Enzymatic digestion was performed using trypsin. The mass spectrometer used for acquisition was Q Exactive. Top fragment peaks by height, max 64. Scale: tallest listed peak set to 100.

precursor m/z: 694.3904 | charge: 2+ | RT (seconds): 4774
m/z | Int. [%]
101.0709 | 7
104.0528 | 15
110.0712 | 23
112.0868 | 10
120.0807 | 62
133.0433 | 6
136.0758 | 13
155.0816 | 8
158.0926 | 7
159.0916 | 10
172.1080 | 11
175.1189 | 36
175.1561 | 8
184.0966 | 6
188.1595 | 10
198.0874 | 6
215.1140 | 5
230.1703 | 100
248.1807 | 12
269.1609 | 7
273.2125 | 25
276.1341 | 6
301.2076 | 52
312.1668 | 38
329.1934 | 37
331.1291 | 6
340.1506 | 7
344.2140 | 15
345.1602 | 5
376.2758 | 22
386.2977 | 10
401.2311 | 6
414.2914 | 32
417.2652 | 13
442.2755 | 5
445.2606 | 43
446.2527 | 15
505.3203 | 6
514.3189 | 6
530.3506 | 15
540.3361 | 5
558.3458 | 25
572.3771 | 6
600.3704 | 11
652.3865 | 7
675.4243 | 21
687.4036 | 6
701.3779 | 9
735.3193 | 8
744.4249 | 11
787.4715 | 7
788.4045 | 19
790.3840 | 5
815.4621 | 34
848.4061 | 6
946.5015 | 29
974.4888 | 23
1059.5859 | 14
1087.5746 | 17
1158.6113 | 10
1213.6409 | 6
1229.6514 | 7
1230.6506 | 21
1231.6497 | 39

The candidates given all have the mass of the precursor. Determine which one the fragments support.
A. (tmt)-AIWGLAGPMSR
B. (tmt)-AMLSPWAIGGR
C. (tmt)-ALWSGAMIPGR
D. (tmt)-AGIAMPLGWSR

Choice C ((tmt)-ALWSGAMIPGR).

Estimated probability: 99%
Annotation: 104.05: imm. M, 112.09: imm. R-NH3, 155.08: internal PG, 158.09: y1-NH3, 159.09: imm. W, 175.12: y1, 215.11: y2-NH3, 230.17: whole tag, 273.21: a1, 301.21: b1, 312.17: y3-NH3, 329.19: y3, 386.30: a2, 414.29: b2, 442.28: y4, 572.38: a3, 600.37: b3, 687.40: b4, 701.38: y7, 744.42: b5, 787.47: a6, 788.40: y8, 815.46: b6, 946.50: b7, 974.49: y9, 1059.59: b8, 1087.57: y10